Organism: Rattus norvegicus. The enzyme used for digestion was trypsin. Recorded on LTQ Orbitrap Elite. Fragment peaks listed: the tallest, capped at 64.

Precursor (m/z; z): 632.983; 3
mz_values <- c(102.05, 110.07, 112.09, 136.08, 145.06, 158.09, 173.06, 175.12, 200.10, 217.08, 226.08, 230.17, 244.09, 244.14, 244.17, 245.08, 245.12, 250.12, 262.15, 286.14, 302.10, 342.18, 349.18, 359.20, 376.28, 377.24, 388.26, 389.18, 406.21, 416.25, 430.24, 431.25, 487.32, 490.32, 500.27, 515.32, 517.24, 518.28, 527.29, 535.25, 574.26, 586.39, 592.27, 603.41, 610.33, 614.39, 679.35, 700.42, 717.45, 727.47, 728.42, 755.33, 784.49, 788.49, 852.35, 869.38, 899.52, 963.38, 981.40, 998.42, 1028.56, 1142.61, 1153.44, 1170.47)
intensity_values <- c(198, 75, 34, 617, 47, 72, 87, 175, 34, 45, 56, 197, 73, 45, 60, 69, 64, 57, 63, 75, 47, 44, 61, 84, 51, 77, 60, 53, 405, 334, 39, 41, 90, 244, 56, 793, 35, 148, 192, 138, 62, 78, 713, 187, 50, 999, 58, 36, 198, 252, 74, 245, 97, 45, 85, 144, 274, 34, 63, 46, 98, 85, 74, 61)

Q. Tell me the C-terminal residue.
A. Arginine, written R.

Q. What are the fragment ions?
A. 175.12 -> y1 +R; 262.15 -> y2 +S; 349.18 -> y3 +S; 406.21 -> y4 +G; 535.25 -> y5 +E; 592.27 -> y6 +G; 755.33 -> y7 +Y; 869.38 -> y8 +N; 998.42 -> y9 +E; 1170.47 -> y11 +GD; 416.25 -> b1 +[TMT6plex]-W; 515.32 -> b2 +V; 614.39 -> b3 +V; 727.47 -> b4 +I; 784.49 -> b5 +G; 899.52 -> b6 +D; 1028.56 -> b7 +E; 1142.61 -> b8 +N; 158.09 -> y1-NH3; 244.14 -> y2-H2O; 245.12 -> y2-NH3; 389.18 -> y4-NH3; 517.24 -> y5-H2O; 574.26 -> y6-H2O; 852.35 -> y8-NH3; 981.40 -> y9-NH3; 1153.44 -> y11-NH3; 388.26 -> a1; 487.32 -> a2; 586.39 -> a3; 145.06 -> internal-GS; 173.06 -> internal-GD; 217.08 -> internal-DE-CO; 226.08 -> internal-EN-H2O; 244.09 -> internal-EN; 245.08 -> internal-DE; 286.14 -> internal-IGD; 302.10 -> internal-GDE; 102.05 -> immonium E; 112.09 -> immonium R-NH3; 136.08 -> immonium Y; 230.17 -> intact tag

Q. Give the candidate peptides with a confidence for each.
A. [TMT6plex]-WVVIGDENYGEGSSR
Assignment confidence: 99%
Could also be: none

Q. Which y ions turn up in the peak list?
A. y1, y2, y3, y4, y5, y6, y7, y8, y9 and y11.

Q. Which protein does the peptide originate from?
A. Aconitate hydratase, mitochondrial (Aco2, Q9ER34), residues 657 to 671.

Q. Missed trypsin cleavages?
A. Missed sites: 0.

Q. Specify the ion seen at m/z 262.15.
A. You are looking at y2 at m/z 262.15, which corresponds to the last 2 residues (SR), charge 1+.